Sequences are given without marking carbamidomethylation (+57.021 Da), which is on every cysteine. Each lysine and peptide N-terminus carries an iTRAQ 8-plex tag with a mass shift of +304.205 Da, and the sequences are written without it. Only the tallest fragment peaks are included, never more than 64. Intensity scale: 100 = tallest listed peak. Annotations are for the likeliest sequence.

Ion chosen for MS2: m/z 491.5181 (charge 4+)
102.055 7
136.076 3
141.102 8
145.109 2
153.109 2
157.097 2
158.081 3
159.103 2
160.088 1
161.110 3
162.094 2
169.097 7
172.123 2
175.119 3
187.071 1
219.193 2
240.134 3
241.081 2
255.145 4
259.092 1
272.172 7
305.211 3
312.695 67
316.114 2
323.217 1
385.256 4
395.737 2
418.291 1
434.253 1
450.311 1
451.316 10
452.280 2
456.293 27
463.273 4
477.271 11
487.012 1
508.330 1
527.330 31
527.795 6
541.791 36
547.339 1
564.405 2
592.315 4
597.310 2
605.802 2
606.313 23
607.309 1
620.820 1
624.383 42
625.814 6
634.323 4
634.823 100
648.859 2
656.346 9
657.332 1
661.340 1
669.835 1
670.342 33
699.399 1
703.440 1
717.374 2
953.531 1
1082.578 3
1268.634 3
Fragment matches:
y1: 175.119
y2: 272.172
y3: 385.256
y4: 456.293
y5: 527.330
y6: 624.383
y6(2+): 312.695
b3: 703.440
b4(2+): 395.737
b5: 953.531
b5(2+): 477.271
b6: 1082.578
b6(2+): 541.791
b7(2+): 606.313
b8: 1268.634
b8(2+): 634.823
b9(2+): 670.342
y2-NH3: 255.145
b7-H2O(2+): 597.310
b8-H2O(2+): 625.814
b9-H2O(2+): 661.340
prec-H2O(4+): 487.012
int(AP-CO): 141.102
int(AP): 169.097
int(EG): 187.071
int(APA): 240.134
int(Q(deam)E-H2O): 241.081
int(Q(deam)E): 259.092
int(Q(deam)EG): 316.114
imm(E): 102.055
imm(Y): 136.076
tag ion: 305.211
Interpretation: RIESYQ(deam)EGAPAAIPR (prob. 99%)
Mods: deamidation on Q6
Elemental formula: C79[13C]7H139N24[15N]O27
Theoretical neutral mass: 1962.0477 Da
Cleavages seen: 12 of 14
Protein: Carbonic anhydrase (CA, Q945G8)
Residues: 225-239

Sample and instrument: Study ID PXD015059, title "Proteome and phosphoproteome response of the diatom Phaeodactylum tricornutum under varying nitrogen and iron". The specimen is from Phaeodactylum tricornutum. Conditions of this sample: material: cells. The protease here was trypsin. Tandem mass spectra were obtained on LTQ Orbitrap Velos.